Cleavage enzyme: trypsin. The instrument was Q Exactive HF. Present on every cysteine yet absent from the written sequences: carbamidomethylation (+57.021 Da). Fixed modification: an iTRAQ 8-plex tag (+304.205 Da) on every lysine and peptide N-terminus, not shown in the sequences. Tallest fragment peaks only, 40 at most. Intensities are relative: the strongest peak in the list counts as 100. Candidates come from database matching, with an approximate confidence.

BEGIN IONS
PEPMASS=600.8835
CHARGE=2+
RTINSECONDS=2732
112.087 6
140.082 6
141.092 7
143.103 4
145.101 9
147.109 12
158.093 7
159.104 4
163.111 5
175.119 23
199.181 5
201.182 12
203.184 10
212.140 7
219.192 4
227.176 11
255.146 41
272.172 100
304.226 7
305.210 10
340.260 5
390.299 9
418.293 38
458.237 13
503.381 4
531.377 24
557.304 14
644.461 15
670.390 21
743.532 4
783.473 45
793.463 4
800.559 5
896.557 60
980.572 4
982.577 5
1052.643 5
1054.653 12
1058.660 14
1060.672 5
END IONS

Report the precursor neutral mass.
1199.752 Da, the result of (m/z minus 1.00728) times 2.

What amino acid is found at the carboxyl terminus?
Arginine, written R.

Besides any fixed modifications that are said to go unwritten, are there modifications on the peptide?
None to report.

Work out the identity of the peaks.
175.119 (y1+ +R) | 272.172 (y2+ +P) | 458.237 (y4+ +GE) | 557.304 (y5+ +V) | 670.390 (y6+ +L) | 783.473 (y7+ +L) | 418.293 (b1+ +I) | 531.377 (b2+ +L) | 644.461 (b3+ +L) | 743.532 (b4+ +V) | 800.559 (b5+ +G) | 158.093 (y1-NH3+) | 255.146 (y2-NH3+) | 390.299 (a1+) | 503.381 (a2+) | 199.181 (int(LL-CO)) | 227.176 (int(LL)) | 112.087 (R-NH3 immonium)

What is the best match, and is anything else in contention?
ILLVGEPR (99%)

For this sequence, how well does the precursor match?
m/z (calc) = 600.8845; error = -1.7 ppm.

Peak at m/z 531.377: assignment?
m/z 531.377 is due to b2+, that is, the first 2 residues (IL), charge 1+.

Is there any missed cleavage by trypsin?
The peptide contains none.

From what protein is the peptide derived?
Mitochondrial Rho GTPase (RHOT1, A0A452ERV0), residues 20 to 27.